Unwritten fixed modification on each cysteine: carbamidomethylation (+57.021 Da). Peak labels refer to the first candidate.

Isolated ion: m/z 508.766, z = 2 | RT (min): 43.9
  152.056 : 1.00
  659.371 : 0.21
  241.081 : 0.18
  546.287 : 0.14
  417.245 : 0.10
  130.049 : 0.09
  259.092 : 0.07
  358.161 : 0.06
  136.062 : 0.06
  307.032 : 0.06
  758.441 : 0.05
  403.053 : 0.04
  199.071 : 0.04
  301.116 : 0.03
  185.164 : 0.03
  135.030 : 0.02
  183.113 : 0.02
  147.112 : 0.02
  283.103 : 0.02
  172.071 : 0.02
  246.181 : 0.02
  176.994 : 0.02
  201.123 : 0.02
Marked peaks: 147.11 is y1, 241.08 is b2-H2O, 246.18 is y2, 259.09 is b2, 283.10 is internal ENG-H2O, 301.12 is internal ENG, 417.25 is y4, 546.29 is y5, 758.44 is y7
Ranked matches:
1) EEIVENGVK	0.70
2) EEVIENGVK	0.30
The order of two neighbouring residues is in doubt.

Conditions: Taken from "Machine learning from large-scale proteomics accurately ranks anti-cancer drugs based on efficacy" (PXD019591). This sample is of Homo sapiens origin. The protein sample was treated with trypsin for digestion. The measurements were made on Q Exactive Plus.